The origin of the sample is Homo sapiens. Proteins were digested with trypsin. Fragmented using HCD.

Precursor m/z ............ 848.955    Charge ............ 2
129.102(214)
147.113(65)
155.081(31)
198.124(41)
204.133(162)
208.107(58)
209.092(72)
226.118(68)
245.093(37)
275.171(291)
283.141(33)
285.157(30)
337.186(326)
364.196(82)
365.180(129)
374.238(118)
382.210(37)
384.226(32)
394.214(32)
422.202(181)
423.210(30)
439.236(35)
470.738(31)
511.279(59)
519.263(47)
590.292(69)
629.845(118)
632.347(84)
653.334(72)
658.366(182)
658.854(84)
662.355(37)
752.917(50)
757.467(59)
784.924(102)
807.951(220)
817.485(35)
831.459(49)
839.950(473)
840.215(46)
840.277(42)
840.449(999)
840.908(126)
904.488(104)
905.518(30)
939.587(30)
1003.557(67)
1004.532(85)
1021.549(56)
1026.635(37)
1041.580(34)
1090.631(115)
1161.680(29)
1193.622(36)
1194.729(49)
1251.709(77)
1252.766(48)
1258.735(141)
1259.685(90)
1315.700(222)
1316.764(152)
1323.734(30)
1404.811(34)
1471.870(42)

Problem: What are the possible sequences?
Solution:
#1 QPGVGPASVM[Oxidation]VGNLVAGK	0.99

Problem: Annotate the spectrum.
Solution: 129.102 -> y1-H2O; 147.113 -> y1; 155.081 -> int(PG); 198.124 -> a2; 204.133 -> y2; 208.107 -> b2-H2O; 209.092 -> b2-NH3; 226.118 -> b2; 275.171 -> y3; 283.141 -> b3; 285.157 -> int(GNL); 364.196 -> b4-H2O; 365.180 -> b4-NH3; 374.238 -> y4; 382.210 -> b4; 384.226 -> int(VGNL); 422.202 -> b5-NH3; 439.236 -> b5; 519.263 -> b6-NH3; 590.292 -> b7-NH3; 629.845 -> y13++; 658.366 -> y14++; 757.467 -> y8; 784.924 -> y17++; 839.950 -> parent-H2O++; 840.449 -> parent-NH3++; 904.488 -> y9; 1003.557 -> y10; 1251.709 -> y14-CH4SO; 1315.700 -> y14

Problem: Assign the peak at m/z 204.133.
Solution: The ion y2 gives the peak at m/z 204.133; it corresponds to the last 2 residues (GK), charge 1+.

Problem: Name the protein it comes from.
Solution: Disco-interacting protein 2 homolog B (DIP2B, Q9P265), residues 949 to 966.

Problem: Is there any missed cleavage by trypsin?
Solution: Zero missed sites.